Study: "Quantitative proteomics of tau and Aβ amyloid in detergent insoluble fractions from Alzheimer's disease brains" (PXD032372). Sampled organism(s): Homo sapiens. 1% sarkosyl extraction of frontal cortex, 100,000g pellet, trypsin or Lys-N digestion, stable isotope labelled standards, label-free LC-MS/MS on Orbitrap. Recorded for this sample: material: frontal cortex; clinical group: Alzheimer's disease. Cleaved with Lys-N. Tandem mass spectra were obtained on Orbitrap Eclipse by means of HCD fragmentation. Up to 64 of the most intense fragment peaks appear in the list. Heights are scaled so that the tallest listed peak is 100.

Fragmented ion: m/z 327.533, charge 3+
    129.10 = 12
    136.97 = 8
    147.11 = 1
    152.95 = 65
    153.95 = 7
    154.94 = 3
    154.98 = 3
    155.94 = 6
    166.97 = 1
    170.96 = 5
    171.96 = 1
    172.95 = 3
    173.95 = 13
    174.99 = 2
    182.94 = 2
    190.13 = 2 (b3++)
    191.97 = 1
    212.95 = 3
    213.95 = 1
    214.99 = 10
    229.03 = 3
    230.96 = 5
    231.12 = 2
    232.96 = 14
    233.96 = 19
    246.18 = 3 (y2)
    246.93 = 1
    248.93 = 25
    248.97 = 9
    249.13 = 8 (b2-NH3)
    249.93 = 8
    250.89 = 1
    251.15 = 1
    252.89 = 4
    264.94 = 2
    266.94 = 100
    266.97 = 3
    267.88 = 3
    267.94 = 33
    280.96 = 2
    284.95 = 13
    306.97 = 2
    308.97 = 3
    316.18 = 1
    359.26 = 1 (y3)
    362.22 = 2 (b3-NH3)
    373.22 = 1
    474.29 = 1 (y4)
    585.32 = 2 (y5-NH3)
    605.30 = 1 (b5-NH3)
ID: KHLQDIKV
Match probability: 0.90
Alternative assignments: none
Elemental formula: C44H77N13O12
Monoisotopic mass: 979.5815 Da
Bond coverage: 4 of 7
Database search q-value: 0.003
Organism: Homo sapiens
Residues the ladder does not order: K1-L3, K7-V8